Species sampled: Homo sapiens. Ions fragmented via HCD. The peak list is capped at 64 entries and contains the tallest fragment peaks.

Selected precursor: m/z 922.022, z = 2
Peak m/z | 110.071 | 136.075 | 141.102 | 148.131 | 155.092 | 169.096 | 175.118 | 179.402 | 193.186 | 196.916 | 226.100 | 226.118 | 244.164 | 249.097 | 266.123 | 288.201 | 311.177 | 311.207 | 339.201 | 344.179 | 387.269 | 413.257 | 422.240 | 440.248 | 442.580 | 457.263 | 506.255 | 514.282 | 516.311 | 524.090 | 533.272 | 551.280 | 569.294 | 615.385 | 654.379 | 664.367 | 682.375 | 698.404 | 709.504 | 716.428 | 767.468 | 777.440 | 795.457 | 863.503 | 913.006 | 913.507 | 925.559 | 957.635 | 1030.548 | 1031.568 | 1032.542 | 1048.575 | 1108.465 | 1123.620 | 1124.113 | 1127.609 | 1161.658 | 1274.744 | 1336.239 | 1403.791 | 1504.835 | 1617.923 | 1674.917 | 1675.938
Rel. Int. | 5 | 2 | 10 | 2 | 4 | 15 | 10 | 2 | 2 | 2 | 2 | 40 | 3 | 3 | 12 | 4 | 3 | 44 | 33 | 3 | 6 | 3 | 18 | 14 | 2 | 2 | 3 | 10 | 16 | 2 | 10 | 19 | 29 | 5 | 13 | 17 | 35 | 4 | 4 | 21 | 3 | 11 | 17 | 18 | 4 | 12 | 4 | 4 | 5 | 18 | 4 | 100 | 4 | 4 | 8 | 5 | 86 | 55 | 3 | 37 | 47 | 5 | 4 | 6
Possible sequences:
1. PAGLTELLQGFTVEVLR	99%
PTMs: none
Theoretical neutral mass: 1842.0251 Da
Share of listed intensity explained: 85%
Bond coverage: 14 of 16
Taxon: Homo sapiens
Order taken from the database: P1-A2, Q9-G10
Assigned peaks: 141.102 -> a2; 169.096 -> b2; 175.118 -> y1; 226.118 -> b3; 288.201 -> y2; 311.207 -> a4; 339.201 -> b4; 344.179 -> LTE internal; 387.269 -> y3; 422.240 -> b5-H2O; 440.248 -> b5; 457.263 -> LTEL internal; 516.311 -> y4; 551.280 -> b6-H2O; 569.294 -> b6; 615.385 -> y5; 654.379 -> a7; 664.367 -> b7-H2O; 682.375 -> b7; 716.428 -> y6; 767.468 -> a8; 777.440 -> b8-H2O; 795.457 -> b8; 863.503 -> y7; 913.006 -> precursor-H2O²⁺; 913.507 -> precursor-NH3²⁺; 1030.548 -> y9-H2O; 1048.575 -> y9; 1127.609 -> b11; 1161.658 -> y10; 1274.744 -> y11; 1403.791 -> y12; 1504.835 -> y13; 1617.923 -> y14; 1674.917 -> y15